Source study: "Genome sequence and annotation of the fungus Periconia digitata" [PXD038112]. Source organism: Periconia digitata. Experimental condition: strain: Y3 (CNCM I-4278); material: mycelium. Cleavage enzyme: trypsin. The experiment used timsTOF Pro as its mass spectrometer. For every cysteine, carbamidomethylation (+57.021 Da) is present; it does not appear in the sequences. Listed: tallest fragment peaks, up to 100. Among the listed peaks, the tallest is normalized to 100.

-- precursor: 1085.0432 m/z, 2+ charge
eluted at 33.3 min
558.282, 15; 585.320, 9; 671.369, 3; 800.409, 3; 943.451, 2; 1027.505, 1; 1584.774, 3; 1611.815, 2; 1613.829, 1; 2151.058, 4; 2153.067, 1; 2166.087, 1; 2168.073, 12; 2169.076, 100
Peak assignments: 2169.076 prec | 558.282 y5 | 585.320 b6 | 1584.774 y15 | 800.409 y7 | 671.369 y6 | 1611.815 b16 | 943.451 y18++
Putative peptide: IAVTAEPGDDLSSLEIPAENK (confidence 0.90)
Mods: none; Error: -6.0 ppm; Share of listed intensity explained: 87%; Bonds covered: 5 of 20; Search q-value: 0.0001; From protein: Uncharacterized protein (PDIGIT_LOCUS9159, A0A9W4UI10); Residues: 109-129; Species: Periconia digitata; Neutral mass: 2168.072 Da